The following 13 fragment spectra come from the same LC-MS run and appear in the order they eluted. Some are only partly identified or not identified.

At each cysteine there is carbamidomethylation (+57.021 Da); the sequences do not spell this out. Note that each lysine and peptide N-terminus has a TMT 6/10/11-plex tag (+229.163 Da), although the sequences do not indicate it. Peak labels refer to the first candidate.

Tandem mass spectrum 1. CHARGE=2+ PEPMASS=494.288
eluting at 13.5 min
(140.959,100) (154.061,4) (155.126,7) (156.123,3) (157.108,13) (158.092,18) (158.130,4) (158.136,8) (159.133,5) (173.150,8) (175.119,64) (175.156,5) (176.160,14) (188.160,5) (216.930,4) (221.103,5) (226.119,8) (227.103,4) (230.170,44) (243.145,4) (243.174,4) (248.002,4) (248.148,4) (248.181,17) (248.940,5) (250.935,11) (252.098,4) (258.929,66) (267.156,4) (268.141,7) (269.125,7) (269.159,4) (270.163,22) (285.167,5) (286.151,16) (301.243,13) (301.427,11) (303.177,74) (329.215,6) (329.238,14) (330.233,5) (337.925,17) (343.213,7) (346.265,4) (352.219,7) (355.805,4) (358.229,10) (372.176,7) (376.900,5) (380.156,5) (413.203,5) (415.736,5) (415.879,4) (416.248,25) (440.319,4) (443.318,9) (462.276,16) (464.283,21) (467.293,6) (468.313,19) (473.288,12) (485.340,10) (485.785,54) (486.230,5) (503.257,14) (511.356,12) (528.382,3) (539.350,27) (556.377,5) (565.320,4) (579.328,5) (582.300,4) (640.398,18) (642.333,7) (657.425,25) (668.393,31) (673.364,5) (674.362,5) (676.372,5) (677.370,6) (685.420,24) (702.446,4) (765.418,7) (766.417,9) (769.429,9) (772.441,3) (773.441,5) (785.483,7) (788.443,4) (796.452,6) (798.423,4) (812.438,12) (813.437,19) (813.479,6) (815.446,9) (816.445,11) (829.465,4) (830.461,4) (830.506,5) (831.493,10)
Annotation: no assignments
Plausible peptides: no peptide assigned

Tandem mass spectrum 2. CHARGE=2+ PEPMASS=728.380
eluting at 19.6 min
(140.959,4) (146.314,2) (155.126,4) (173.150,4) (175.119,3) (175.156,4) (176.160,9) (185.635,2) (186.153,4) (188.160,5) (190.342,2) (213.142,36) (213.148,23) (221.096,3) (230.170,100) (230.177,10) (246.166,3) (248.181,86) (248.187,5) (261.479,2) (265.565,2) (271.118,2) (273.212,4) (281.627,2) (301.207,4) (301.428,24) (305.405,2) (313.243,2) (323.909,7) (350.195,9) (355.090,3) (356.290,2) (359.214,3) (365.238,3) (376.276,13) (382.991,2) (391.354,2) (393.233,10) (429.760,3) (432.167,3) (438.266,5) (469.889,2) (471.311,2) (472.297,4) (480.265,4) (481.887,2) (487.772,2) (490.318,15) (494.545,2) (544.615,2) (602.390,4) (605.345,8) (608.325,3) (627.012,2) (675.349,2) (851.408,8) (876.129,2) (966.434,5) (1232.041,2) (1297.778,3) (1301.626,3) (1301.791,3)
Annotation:
- cleaved tag, 230.170
- a1, 365.238
- y1, 376.276
- b1, 393.233
- b2, 480.265
- y2, 490.318
- y3, 605.345
- b3, 608.325
- b5, 851.408
- b6, 966.434
Plausible peptides:
  YSQQDDNK (confidence 90%)

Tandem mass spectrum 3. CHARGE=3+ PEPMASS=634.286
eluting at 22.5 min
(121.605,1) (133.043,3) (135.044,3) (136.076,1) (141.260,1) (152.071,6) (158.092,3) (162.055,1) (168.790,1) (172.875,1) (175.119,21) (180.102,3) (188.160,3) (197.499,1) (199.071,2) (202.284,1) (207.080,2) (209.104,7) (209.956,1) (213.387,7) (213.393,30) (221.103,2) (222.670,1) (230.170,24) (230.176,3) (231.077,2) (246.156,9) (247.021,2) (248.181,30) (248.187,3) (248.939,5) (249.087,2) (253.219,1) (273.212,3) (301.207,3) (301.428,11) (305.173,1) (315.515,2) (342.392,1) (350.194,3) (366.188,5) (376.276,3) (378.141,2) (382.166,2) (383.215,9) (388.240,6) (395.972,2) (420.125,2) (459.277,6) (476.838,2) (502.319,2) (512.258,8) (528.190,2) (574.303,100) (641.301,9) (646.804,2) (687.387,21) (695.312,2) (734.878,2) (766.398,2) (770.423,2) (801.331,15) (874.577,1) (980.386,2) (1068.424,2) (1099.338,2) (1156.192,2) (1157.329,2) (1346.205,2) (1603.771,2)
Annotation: no assignments
Plausible peptides: not identified

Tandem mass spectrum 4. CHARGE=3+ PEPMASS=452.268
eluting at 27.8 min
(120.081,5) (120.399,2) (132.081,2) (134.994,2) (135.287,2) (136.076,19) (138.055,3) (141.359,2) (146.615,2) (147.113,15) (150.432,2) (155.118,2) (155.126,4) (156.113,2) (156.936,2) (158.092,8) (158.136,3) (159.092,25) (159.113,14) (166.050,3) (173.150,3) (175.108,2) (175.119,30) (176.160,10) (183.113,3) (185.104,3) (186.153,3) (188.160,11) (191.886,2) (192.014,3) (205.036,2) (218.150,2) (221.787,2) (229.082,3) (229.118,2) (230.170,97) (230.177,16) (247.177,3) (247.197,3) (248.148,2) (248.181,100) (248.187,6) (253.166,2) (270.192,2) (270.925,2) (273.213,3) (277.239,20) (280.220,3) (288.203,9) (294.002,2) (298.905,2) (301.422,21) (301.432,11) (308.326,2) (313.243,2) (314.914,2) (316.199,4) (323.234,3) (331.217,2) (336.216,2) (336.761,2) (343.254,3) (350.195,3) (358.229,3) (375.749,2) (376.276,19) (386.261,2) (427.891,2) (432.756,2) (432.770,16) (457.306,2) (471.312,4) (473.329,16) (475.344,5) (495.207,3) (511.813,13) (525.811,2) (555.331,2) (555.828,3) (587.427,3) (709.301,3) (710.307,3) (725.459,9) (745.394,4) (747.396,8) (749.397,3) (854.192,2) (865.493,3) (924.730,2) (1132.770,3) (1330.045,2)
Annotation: no assignments
Plausible peptides: no confident match

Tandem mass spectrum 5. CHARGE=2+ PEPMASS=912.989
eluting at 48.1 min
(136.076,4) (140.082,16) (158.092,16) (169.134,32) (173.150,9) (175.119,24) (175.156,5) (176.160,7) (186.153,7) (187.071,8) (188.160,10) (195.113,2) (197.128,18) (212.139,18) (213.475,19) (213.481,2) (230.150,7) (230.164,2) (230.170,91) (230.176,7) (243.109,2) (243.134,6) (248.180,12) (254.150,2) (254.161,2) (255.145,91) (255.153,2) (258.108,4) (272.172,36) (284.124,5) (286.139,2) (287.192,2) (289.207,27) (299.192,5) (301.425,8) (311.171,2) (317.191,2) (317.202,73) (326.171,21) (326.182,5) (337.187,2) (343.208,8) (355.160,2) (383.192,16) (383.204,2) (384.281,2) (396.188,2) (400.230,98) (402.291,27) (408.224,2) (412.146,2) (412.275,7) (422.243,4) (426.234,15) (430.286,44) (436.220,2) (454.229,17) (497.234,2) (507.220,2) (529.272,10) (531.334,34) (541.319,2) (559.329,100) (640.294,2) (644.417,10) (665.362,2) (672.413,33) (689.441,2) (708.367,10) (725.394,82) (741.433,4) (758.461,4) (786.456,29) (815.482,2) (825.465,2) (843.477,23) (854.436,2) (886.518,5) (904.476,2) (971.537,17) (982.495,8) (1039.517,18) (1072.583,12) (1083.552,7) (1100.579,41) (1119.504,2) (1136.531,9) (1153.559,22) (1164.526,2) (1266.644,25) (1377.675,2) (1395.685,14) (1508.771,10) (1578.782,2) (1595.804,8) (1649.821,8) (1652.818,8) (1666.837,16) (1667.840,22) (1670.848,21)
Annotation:
- y1-17, 158.092
- int PV-28, 169.134
- y1, 175.119
- int GE, 187.071
- int PV, 197.128
- cleaved tag, 230.170
- int NGA, 243.109
- int LE, 243.134
- y2-18, 254.161
- y2-17, 255.145
- int AGE, 258.108
- y2, 272.172
- int GEP, 284.124
- int VEG, 286.139
- a1, 289.207
- b1, 317.202
- int EPV, 326.171
- y3-17, 326.182
- y3, 343.208
- int AGEP, 355.160
- int GEPV, 383.192
- y4-17, 383.204
- y4, 400.230
- a2, 402.291
- b2-18, 412.275
- b2, 430.286
- int PVEGA, 454.229
- y5, 529.272
- a3, 531.334
- b3-18, 541.319
- b3, 559.329
- a4, 644.417
- b4, 672.413
- y7-17, 708.367
- y7, 725.394
- a5, 758.461
- b5, 786.456
- a6, 815.482
- b6-18, 825.465
- b6, 843.477
- y8, 854.436
- p-17(2+), 904.476
- b8, 971.537
- y10, 982.495
- y11, 1039.517
- a9, 1072.583
- b9-17, 1083.552
- b9, 1100.579
- y12-17, 1136.531
- y12, 1153.559
- y13, 1266.644
- y14-18, 1377.675
- y14, 1395.685
- y15, 1508.771
Plausible peptides:
  SLELNGAGEPVEGAPR (confidence 99%)

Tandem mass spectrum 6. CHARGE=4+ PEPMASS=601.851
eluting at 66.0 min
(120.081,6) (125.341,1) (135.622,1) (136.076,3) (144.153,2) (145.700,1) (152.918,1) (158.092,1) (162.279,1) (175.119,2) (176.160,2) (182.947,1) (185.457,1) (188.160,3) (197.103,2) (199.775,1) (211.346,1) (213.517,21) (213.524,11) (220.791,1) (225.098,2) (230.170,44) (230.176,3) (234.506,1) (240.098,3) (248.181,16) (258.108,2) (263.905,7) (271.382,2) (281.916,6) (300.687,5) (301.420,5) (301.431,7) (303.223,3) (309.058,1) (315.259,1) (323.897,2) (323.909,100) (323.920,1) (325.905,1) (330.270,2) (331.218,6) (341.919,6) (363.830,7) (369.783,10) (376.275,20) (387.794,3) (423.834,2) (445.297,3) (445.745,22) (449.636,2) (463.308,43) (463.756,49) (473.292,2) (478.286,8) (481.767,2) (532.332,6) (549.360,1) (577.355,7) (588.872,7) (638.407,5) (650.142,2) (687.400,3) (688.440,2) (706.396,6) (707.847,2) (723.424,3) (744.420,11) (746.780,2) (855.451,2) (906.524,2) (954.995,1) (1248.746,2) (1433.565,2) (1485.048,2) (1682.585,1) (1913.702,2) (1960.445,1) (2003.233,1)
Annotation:
- immonium F, 120.081
- cleaved tag, 230.170
- y3(2+), 300.687
- a1, 303.223
- b1, 331.218
- y1, 376.275
- y2-18, 445.297
- y2, 463.308
- b2, 478.286
- b5(2+), 532.332
- a3, 549.360
- b3, 577.355
- b6(2+), 588.872
- b7(2+), 638.407
- y4, 687.400
- b4, 706.396
- y5, 744.420
- y6-17, 855.451
Plausible peptides:
  TFVEKLVQEQGSHSK (confidence 99%)

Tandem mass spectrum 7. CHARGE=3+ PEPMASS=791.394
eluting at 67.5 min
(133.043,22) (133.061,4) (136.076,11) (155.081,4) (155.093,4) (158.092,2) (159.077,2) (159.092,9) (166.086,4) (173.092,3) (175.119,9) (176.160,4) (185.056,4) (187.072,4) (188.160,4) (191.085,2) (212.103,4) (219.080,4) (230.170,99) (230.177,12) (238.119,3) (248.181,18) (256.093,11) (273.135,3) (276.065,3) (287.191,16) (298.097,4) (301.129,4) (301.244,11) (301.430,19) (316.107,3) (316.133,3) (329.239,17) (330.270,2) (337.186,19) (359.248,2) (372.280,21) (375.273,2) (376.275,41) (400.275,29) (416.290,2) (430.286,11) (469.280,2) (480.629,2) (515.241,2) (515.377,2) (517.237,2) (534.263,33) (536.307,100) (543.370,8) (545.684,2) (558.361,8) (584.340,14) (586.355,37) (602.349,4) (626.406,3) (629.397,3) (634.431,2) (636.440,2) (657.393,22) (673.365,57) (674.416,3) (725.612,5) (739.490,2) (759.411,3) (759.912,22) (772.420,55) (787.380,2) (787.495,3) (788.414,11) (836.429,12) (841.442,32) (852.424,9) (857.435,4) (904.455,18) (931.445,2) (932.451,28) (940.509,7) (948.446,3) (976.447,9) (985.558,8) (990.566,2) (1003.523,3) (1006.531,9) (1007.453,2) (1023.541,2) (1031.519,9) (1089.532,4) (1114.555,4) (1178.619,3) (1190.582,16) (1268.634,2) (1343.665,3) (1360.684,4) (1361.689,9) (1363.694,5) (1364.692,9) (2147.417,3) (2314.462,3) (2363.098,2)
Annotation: no assignments
Plausible peptides: none found

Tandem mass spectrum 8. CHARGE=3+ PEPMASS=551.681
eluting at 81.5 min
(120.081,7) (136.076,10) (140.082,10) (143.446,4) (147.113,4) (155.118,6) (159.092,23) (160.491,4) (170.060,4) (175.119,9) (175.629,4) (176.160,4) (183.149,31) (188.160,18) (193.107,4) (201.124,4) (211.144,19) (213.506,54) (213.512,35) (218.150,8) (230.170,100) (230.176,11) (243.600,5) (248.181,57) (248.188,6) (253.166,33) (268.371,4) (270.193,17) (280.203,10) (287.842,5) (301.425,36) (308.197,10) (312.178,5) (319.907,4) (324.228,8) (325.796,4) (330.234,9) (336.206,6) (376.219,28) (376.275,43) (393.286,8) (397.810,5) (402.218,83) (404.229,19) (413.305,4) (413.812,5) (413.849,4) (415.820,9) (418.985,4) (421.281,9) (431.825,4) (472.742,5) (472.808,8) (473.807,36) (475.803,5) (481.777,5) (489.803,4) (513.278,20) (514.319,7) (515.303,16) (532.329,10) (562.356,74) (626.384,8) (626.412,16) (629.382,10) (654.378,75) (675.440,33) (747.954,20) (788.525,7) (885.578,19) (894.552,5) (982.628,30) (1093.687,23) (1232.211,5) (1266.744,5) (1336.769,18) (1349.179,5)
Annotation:
- immonium W, 159.092
- cleaved tag, 230.170
- int PPI, 308.197
- int PII, 324.228
- b4(2+), 336.206
- b5-17(2+), 376.219
- y1, 376.275
- b2, 402.218
- int PPII, 421.281
- b7(2+), 489.803
- b3, 515.303
- y2, 562.356
- y8(2+), 626.412
- b4-17, 654.378
- y3, 675.440
- y4, 788.525
- y5, 885.578
- y6, 982.628
Plausible peptides:
  GDLRPPIIWK (confidence 99%)

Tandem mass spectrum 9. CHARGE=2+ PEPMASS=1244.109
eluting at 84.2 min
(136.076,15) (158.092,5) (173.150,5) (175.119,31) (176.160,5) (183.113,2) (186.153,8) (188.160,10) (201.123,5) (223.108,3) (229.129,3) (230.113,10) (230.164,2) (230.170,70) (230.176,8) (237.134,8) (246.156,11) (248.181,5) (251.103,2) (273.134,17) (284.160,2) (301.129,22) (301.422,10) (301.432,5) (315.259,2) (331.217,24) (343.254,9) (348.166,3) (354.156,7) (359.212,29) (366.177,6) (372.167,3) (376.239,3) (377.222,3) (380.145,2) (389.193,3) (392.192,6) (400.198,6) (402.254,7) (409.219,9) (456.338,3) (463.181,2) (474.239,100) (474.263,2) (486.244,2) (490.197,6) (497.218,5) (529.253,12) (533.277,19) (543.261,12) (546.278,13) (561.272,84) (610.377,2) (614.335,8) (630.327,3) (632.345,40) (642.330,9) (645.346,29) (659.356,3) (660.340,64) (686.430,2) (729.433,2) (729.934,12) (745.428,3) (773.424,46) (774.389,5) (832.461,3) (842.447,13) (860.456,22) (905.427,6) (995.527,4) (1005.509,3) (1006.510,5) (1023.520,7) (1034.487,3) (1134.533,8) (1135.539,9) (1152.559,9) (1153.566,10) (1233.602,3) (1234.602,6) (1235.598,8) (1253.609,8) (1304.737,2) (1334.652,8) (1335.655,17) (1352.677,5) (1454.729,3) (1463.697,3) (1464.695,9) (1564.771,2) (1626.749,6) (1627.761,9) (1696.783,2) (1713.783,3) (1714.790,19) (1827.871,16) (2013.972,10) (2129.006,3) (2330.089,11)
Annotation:
- immonium Y, 136.076
- y1-17, 158.092
- y1, 175.119
- int LS-18, 183.113
- int LS, 201.123
- int SY-28, 223.108
- y2-17, 229.129
- int TQ, 230.113
- cleaved tag, 230.170
- int VH, 237.134
- y2, 246.156
- int SY, 251.103
- int HY-28, 273.134
- int HY, 301.129
- a1, 331.217
- int EVH-18, 348.166
- b1, 359.212
- int EVH, 366.177
- int HYA, 372.167
- int SYE, 380.145
- y3-17, 392.192
- int VHY, 400.198
- y3, 409.219
- b2, 474.239
- int TQME, 490.197
- int MEVH, 497.218
- y4-17, 529.253
- a3, 533.277
- b3-18, 543.261
- y4, 546.278
- b3, 561.272
- a4, 632.345
- b4-18, 642.330
- y5, 645.346
- b4, 660.340
- a5, 745.428
- b5, 773.424
- y6, 774.389
- a6, 832.461
- b6-18, 842.447
- b6, 860.456
- y7, 905.427
- a7, 995.527
- b7-18, 1005.509
- b7-18 M+1, 1006.510
- b7, 1023.520
- y9, 1134.533
- y9 M+1, 1135.539
- b8, 1152.559
- b8 M+1, 1153.566
- y10, 1233.602
- p-18(2+), 1234.602
- b9-18, 1235.598
- b9, 1253.609
- y11, 1334.652
- y11 M+1, 1335.655
- b10, 1352.677
- y12, 1463.697
- y12 M+1, 1464.695
- y13, 1626.749
- y13 M+1, 1627.761
- y14, 1713.783
- y14 M+1, 1714.790
Plausible peptides:
  EDSVLSYETVTQMEVHYAR selected as M+1 (confidence 90%)

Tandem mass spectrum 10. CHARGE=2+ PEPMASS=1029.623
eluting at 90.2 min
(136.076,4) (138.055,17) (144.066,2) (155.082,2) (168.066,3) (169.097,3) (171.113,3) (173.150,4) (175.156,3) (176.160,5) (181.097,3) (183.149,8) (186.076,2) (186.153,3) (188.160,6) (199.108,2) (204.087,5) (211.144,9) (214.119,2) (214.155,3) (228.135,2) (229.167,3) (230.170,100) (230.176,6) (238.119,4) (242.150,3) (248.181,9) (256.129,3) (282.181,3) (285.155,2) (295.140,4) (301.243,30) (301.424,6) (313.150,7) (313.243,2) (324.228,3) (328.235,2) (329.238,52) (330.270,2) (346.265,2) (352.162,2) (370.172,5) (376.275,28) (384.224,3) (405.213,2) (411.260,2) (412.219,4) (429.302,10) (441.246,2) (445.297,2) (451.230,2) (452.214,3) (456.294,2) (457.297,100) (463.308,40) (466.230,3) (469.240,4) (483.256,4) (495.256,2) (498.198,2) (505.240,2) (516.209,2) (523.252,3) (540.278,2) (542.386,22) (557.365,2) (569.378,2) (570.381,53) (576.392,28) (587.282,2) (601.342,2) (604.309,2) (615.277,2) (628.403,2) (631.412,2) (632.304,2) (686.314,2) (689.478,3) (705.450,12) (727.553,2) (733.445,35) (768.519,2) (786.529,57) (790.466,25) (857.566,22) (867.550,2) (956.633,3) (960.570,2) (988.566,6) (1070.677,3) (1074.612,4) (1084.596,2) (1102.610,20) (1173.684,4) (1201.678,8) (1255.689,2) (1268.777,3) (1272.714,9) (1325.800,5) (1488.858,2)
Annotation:
- immonium Y, 136.076
- int GP, 155.082
- int AP, 169.097
- int VA, 171.113
- int PT-18, 181.097
- int PI-28, 183.149
- int PT, 199.108
- int PI, 211.144
- int NV, 214.119
- int QL-28, 214.155
- cleaved tag, 230.170
- int GPT-18, 238.119
- int QL, 242.150
- int GPT, 256.129
- int API, 282.181
- int NVA, 285.155
- int PTN-18, 295.140
- a1, 301.243
- int PTN, 313.150
- int PII, 324.228
- b1, 329.238
- int GPTN, 370.172
- y1, 376.275
- int QLY, 405.213
- int PIIS, 411.260
- int PTNV, 412.219
- a2, 429.302
- y2-18, 445.297
- b2, 457.297
- y2, 463.308
- int PTNVA, 483.256
- a3, 542.386
- b3, 570.381
- y3, 576.392
- y4, 689.478
- a4, 705.450
- b4, 733.445
- y5-18, 768.519
- y5, 786.529
- b5, 790.466
- y6, 857.566
- y7, 956.633
- a7, 960.570
- b7, 988.566
- y8, 1070.677
- a8, 1074.612
- b8-18, 1084.596
- b8, 1102.610
- a9, 1173.684
- b9, 1201.678
- b10-17, 1255.689
- y10, 1268.777
- b10, 1272.714
- y11, 1325.800
- y12, 1488.858
Plausible peptides:
  VQLYGPTNVAPIISK (confidence 99%)

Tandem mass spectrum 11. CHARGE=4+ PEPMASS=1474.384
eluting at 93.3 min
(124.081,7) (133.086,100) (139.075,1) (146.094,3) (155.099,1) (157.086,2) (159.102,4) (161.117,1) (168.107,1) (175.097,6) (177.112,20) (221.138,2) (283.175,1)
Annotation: no assignments
Plausible peptides: not identified

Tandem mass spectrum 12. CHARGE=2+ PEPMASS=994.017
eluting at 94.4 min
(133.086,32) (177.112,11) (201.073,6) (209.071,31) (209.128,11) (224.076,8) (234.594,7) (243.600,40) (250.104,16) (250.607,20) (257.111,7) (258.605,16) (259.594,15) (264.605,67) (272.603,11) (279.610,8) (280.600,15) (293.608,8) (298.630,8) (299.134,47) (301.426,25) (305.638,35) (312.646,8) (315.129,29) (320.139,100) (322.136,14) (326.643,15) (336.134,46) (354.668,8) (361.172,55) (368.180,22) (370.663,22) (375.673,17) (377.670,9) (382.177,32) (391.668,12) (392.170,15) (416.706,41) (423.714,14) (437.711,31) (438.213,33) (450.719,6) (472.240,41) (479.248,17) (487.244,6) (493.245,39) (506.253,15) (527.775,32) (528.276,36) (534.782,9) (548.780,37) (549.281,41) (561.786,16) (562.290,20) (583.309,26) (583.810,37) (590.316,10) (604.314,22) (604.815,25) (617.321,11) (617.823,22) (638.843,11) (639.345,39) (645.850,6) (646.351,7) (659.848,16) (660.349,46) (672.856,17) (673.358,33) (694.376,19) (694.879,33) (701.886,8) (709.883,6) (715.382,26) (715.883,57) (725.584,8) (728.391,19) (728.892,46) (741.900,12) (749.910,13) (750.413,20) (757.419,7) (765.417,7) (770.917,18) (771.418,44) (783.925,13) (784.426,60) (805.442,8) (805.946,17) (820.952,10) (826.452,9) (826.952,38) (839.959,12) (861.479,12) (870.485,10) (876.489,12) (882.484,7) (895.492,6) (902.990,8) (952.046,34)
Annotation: no assignments
Plausible peptides: no confident match

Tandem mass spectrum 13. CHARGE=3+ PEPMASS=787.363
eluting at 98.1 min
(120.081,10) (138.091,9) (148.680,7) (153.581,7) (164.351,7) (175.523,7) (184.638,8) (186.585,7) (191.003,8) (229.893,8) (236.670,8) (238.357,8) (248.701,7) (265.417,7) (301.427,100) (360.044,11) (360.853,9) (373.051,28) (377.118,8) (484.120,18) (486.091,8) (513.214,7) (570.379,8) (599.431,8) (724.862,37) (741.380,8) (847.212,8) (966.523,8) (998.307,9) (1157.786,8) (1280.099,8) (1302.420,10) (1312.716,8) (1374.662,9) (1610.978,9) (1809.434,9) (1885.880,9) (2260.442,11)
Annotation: no assignments
Plausible peptides: no confident match

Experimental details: The sample material stems from Mus musculus. Insoluble proteome of hippocampus from 12-month-old wild-type and N40K transgenic mice (splicing-related Alzheimer's disease model) was profiled to find protein changes in insoluble fractions. Samples were TMT-multiplexed and fractionated by basic pH reverse-phase chromatography before LC-MS/MS. The sample: run type: fraction series; material: hippocampus; time: 12 months of age; extract: RIPA-insoluble fraction (8 M urea, 2% SDS); tmt mix: wild type and N40K transgenic; fraction: 30. Protein cleavage by trypsin. These are HCD spectra acquired on Q Exactive HF.